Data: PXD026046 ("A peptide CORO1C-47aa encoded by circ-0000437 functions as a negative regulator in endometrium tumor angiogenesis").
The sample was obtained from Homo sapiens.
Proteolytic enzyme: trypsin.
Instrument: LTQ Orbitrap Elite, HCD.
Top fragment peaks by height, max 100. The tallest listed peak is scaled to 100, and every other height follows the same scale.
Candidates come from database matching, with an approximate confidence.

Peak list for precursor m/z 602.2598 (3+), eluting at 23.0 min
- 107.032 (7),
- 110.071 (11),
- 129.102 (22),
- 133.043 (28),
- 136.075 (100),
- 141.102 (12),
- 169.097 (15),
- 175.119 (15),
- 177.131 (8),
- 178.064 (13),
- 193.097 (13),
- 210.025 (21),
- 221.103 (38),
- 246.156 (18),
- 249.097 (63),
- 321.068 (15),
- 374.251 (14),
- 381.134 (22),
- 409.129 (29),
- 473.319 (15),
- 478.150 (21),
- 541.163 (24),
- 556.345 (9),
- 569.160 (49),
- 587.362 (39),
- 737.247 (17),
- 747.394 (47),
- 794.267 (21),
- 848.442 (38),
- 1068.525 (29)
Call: [-17.0265]-QHC[+57.0215]C[+57.0215]PAGYTC[+57.0215]NVKAR [confident]
Elemental formula: C73H113N25O23S3
Error: -1.5 ppm
Explained intensity: 85%
Bond coverage: 12 of 14
Source protein: Progranulin (GRN, P28799)
Taxon: Homo sapiens
Measured neutral mass: 1803.758 Da
Interpreted peaks:
110.071: imm(H)
133.043: imm(C(cam))
136.075: imm(Y)
141.102: int PA-CO
169.097: int PA
175.119: y1+
221.103: a2+
246.156: y2+
249.097: b2+
321.068: int C[+57.0215]C[+57.0215]
374.251: y3+
381.134: a3+
409.129: b3+
473.319: y4+
541.163: a4+
569.160: b4+
587.362: y5+
737.247: b6+
747.394: y6+
794.267: b7+
848.442: y7+
1068.525: y9+